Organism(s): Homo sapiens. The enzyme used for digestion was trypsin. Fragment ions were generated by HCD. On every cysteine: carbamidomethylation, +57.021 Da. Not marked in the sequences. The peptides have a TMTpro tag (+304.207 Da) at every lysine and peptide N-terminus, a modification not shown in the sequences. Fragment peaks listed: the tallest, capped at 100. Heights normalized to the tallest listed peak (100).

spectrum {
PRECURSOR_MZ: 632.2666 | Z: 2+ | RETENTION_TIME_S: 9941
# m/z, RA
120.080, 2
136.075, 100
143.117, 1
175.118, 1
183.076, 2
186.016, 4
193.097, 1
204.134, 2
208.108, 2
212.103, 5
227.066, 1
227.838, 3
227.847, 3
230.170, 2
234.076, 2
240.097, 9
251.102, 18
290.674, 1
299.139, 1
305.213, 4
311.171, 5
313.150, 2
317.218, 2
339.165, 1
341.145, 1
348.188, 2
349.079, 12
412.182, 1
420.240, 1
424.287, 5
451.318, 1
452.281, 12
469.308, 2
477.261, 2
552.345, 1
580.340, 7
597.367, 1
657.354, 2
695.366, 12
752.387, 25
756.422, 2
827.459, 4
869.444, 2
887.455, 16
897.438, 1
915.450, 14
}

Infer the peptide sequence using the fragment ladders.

Converting the precursor at m/z 632.2666 (2+) to neutral mass gives 1262.519 Da.

b fragments, read from the N-terminus, starting with one proton (1.007):
b1 452.281: +451.274 = F with the terminal +304.21
b2 580.340: +128.059 = Q
b3 695.366: +115.026 = D
b4 752.387: +57.021 = G
b5 915.450: +163.063 = Y
Last b -> MH+ - H2O (whole peptide): 330.07 = residues not identified by this step

So far the sequence reads FQDGY{330.07}, with masses in place of the unread parts.

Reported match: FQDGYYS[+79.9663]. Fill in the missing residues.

YS[+79.9663] accounts for the 330.07 gap (calc. 330.062).
Total: 1262.518 Da calculated, 1262.519 Da from the precursor.

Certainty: 0.98
Identified fragments: imm(Y) at 136.075 | b4 at 752.387 | y2-H3PO4 at 251.102 | a5 at 887.455 | b5 at 915.450 | b3 at 695.366 | b1 at 452.281 | y2 at 349.079 | b2 at 580.340 | a1 at 424.287 | tag ion at 305.213 | y1 at 186.016 | imm(F) at 120.080 | b5-H2O at 897.438 | a2 at 552.345